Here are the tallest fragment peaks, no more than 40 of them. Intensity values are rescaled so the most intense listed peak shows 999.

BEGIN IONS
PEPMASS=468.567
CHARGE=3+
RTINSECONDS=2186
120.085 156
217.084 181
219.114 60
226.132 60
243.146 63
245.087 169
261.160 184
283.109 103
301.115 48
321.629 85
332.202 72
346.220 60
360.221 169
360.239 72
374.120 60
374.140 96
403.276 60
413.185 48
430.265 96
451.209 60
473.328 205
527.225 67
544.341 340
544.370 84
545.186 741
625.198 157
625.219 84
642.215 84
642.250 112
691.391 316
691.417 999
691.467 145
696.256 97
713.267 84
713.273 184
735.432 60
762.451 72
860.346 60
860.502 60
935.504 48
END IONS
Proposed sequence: DEEGNPAFALVNK
How sure: 99%
Molecular formula: C61H94N16O22 | Calculated monoisotopic mass: 1402.6729 Da | Backbone bonds with an ion: 7 of 12 | Observed mass: 1402.679 Da | Order not fixed by the main ion series: D1-E3, G4-N5, A9-L10, N12-K13
Marked peaks: 261.160 = y(2), 360.221 = y(3), 544.341 = y(5), 691.417 = y(6), 346.220 = y(6) 2+, 762.451 = y(7), 430.265 = y(8) 2+, 374.120 = b(3), 545.186 = b(5), 642.250 = b(6), 713.273 = b(7), 860.346 = b(8), 243.146 = y(2)-H2O, 625.219 = b(6)-NH3, 696.256 = b(7)-NH3, 217.084 = a(2), 219.114 = internal AF, 283.109 = internal EGN-H2O, 301.115 = internal EGN, 332.202 = internal FAL

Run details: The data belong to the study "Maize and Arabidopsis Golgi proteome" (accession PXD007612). Species in the dataset: Arabidopsis thaliana and Zea mays. Peptides were generated by digestion with trypsin. The instrument was TripleTOF 5600.